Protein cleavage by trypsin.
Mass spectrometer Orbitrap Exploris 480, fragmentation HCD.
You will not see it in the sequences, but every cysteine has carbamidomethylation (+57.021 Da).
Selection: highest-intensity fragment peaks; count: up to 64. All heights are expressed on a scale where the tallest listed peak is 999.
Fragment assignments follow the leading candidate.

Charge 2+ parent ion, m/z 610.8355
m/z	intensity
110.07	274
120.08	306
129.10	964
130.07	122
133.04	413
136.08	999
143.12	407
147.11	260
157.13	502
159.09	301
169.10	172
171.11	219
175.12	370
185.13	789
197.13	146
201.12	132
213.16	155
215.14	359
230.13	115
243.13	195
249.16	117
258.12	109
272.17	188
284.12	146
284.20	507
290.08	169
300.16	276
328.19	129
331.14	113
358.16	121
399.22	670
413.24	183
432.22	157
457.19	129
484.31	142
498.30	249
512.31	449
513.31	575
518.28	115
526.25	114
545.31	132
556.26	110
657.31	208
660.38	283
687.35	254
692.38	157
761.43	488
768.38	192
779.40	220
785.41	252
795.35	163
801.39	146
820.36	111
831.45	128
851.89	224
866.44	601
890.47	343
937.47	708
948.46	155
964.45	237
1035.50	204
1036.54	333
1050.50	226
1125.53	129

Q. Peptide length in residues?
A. Residues: 12.

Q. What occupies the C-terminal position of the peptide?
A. Residue: arginine (R).

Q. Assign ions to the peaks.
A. y1 (175.12) | y4 (432.22) | y5 (545.31) | y7 (779.40) | y8 (866.44) | y9 (937.47) | y10 (1036.54) | b2 (185.13) | b3 (284.20) | a2 (157.13) | Imm-F (120.08)

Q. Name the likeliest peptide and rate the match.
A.
- ALVASSFIAGER [99%]
Likely co-fragmented peptide: GLCETFPQIR (2+), giving b2 (171.11) | b3 (331.14) | y4 (513.31) | y5 (660.38) | y6 (761.43) | y7 (890.47) | y8 (1050.50)